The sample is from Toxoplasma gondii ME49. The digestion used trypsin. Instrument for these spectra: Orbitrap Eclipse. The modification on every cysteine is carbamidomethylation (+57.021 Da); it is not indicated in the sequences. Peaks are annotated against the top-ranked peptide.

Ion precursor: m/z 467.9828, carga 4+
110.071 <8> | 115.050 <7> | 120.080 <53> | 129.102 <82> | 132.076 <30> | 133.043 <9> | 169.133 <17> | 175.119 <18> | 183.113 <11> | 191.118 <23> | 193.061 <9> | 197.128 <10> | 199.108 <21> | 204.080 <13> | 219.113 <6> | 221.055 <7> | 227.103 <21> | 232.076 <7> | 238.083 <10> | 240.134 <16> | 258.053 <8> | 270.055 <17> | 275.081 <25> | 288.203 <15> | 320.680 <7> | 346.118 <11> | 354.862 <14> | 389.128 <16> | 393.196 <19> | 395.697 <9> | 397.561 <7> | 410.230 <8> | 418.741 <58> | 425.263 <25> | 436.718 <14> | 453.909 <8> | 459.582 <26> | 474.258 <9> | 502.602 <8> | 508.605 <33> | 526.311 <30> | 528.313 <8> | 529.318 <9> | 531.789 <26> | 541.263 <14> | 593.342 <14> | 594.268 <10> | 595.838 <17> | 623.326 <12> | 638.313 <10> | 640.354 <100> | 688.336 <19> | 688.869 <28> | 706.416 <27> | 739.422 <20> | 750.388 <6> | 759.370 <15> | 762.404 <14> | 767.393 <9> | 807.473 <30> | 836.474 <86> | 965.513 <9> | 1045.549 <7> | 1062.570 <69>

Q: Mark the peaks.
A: 640.354 -> y5, 836.474 -> y7, 1062.570 -> y9, 418.741 -> y7(2+), 120.080 -> F immonium, 508.605 -> y13(3+), 526.311 -> y4, 688.869 -> y12(2+), 531.789 -> y9(2+), 459.582 -> y12(3+), 275.081 -> b2, 425.263 -> y3, 191.118 -> int AF-28, 199.108 -> int PE-28, 227.103 -> int PE, 739.422 -> y6, 175.119 -> y1, 595.838 -> y10(2+), 169.133 -> int PV-28, 288.203 -> y2, 354.862 -> y9(3+), 762.404 -> y13(2+), 204.080 -> int CA-28, 623.326 -> y5-17, 346.118 -> b3, 638.313 -> int PEPVNT, 197.128 -> int PV, 133.043 -> C(cam) immonium, 474.258 -> y8-18(2+), 965.513 -> y8, 410.230 -> y7-17(2+), 110.071 -> H immonium, 258.053 -> b2-17, 320.680 -> y5(2+), 397.561 -> y10(3+), 1045.549 -> y9-17, 232.076 -> int CA, 219.113 -> int AF

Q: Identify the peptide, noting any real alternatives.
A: NCAFGEKPEPVNTHLR
Match confidence: confident, 99%
Next best: none in contention

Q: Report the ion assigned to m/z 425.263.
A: Peak at m/z 425.263, assigned y3: the last 3 residues (HLR), charge 1+.

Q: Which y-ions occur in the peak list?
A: y1, y2, y3, y4, y5, y6, y7, y8, y9, y10, y12 and y13.

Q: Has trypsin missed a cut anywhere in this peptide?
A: None.